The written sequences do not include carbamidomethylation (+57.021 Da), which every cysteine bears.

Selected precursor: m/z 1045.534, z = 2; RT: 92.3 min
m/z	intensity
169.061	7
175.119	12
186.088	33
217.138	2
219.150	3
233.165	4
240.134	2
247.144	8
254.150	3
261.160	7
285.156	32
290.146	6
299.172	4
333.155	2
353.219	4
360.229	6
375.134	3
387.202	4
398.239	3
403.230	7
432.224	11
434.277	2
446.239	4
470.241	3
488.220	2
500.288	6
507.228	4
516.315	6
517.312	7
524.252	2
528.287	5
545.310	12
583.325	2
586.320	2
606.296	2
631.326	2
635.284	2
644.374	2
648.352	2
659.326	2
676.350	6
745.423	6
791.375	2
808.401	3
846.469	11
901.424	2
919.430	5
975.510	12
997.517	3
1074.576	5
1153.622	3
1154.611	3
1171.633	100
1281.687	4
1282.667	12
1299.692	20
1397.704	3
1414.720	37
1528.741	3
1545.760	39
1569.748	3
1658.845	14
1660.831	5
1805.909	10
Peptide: GQVFLMDQPVETTQLLDR
Estimated probability: 0.99
Modifications: none; Formula: C91H148N24O30S; Bond coverage: 16 of 17; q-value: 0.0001
Fragment ions: 169.061: b2-NH3, 175.119: y1, 186.088: b2, 219.150: internal VF-CO, 233.165: internal FL-CO, 247.144: internal VF, 261.160: internal FL, 285.156: b3, 290.146: y2, 360.229: internal VFL, 375.134: internal MDQ, 403.230: y3, 432.224: b4, 488.220: internal LMDQ, 507.228: internal FLMD, 516.315: y4, 517.312: a5, 528.287: b5-NH3, 545.310: b5, 586.320: y10++, 644.374: y5, 648.352: a6, 659.326: b6-NH3, 676.350: b6, 745.423: y6, 791.375: b7, 846.469: y7, 901.424: b8-H2O, 919.430: b8, 975.510: y8, 1074.576: y9, 1153.622: y10-H2O, 1154.611: y10-NH3, 1171.633: y10, 1281.687: y11-H2O, 1282.667: y11-NH3, 1299.692: y11, 1397.704: y12-NH3, 1414.720: y12, 1528.741: y13-NH3, 1545.760: y13, 1658.845: y14, 1805.909: y15

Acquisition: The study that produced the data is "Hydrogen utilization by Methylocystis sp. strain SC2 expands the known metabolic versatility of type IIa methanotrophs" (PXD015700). The origin of the sample is Methylocystis hydrogenophila. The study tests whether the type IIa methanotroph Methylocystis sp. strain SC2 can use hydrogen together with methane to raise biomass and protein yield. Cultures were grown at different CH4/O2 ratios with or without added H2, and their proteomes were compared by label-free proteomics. Conditions of this sample: strain: SC2; material: cells. The proteins underwent trypsin digestion. Acquired on Q Exactive.